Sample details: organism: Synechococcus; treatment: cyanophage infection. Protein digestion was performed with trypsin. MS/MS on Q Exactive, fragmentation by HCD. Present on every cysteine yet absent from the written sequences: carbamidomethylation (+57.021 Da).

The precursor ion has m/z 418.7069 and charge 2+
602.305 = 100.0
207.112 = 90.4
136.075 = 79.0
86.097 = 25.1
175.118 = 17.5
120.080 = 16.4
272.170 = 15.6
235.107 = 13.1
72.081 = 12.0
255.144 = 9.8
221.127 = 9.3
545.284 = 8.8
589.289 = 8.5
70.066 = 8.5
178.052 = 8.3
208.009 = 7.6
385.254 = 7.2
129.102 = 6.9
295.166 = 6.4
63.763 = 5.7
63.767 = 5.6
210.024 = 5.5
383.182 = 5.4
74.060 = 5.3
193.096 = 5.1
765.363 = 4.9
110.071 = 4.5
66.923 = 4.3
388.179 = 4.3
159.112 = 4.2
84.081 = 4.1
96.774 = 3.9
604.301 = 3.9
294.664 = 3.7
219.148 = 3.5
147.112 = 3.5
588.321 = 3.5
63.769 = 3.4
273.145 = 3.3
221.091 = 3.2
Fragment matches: 70.066 = imm P; 86.097 = imm L/I; 136.075 = imm Y; 175.118 = y1; 193.096 = int(YG-CO); 207.112 = a2; 221.091 = int(YG); 235.107 = b2; 255.144 = y2-NH3; 272.170 = y2; 273.145 = y4++; 385.254 = y3; 545.284 = y4; 602.305 = y5; 765.363 = y6
Peptide: AYGCIPR (very high)
Error: -2.2 ppm
Matched intensity: 72%
Backbone bonds with an ion: 6 of 6
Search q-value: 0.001
Neutral mass: 835.399 Da
Peptide ends: one end was not made by the enzyme
Order not shown by the fragments: none